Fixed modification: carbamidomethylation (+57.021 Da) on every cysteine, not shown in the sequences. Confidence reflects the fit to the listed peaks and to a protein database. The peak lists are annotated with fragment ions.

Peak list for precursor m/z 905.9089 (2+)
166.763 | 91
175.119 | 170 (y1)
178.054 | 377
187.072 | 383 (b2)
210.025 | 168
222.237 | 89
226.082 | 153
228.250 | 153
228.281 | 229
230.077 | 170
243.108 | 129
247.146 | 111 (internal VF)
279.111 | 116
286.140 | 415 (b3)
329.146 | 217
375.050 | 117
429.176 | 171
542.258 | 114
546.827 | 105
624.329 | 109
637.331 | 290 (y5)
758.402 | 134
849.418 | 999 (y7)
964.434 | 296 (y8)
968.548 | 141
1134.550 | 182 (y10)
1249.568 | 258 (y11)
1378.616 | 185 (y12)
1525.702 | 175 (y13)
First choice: GEVFEDGLDPDSLFDR
Reliability: 0.99
Mods: none | Formula: C79H115N19O30 | Share of listed intensity explained: 55% | Cleavages seen: 9 of 15 | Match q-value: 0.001 | Precursor neutral mass: 1809.803 Da | Order taken from the database: G1-E2, G7-L8, P10-D11, S12-D15

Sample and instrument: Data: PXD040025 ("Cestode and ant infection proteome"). The sample originates from Temnothorax nylanderi. Cleaved with trypsin. MS/MS on Q Exactive HF, fragmentation by HCD.